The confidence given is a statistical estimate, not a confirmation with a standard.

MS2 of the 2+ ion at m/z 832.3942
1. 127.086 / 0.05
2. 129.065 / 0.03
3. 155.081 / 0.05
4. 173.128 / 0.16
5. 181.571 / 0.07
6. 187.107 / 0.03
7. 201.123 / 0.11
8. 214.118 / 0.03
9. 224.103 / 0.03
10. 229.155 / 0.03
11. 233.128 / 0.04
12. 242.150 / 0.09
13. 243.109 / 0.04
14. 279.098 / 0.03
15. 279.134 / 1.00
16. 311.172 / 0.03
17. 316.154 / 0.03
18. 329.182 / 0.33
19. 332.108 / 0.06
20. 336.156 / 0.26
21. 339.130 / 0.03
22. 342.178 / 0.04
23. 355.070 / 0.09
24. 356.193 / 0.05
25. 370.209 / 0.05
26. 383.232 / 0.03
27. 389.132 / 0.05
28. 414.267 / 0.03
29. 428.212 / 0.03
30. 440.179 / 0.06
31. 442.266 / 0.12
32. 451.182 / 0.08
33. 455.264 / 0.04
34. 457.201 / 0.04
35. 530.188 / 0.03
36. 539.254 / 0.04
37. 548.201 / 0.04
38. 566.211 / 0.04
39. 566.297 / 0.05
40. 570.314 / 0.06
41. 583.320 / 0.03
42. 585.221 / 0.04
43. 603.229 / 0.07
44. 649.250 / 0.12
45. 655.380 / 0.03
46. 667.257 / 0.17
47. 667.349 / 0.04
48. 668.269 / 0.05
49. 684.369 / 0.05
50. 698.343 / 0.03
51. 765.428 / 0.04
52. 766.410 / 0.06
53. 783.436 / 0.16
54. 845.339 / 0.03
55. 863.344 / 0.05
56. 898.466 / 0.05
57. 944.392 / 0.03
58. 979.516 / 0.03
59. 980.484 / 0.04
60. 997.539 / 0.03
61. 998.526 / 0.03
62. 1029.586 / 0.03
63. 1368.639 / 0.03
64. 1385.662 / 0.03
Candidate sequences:
- SLQIQNVDVTDDGPY [confident]
Molecular formula: C71H110N18O28
Calculated mass: 1662.7737 Da
Precursor mass error: +0.1 ppm
Bonds covered: 11 of 14
Source protein: Neuronal growth regulator 1 (NEGR1, Q7Z3B1)
Organism: Homo sapiens
Residues the ladder does not order: S1-L2, Q5-N6, P14-Y15
Matched peaks:
GP-CO internal	127.086
GP internal	155.081
a(2)	173.128
b(2)	201.123
NV internal	214.118
LQ internal	242.150
QN internal	243.109
y(2)	279.134
b(3)-H2O	311.172
b(3)	329.182
TDD internal	332.108
y(3)	336.156
QNV internal	342.178
IQN internal	356.193
QIQ internal	370.209
TDDG internal	389.132
NVDV internal	428.212
b(4)	442.266
y(4)	451.182
IQNV internal	455.264
QNVD internal	457.201
y(5)-H2O	548.201
y(5)	566.211
y(6)-H2O	649.250
y(6)	667.257
b(6)	684.369
b(7)-H2O	765.428
b(7)-NH3	766.410
b(7)	783.436
y(8)-H2O	863.344
b(8)	898.466
b(9)-H2O	979.516
b(9)	997.539
b(13)-NH3	1368.639
b(13)	1385.662

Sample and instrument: Sampled organism(s): Homo sapiens. Proteins were cut into peptides with chymotrypsin. Instrument: Orbitrap Eclipse (fragmentation by HCD).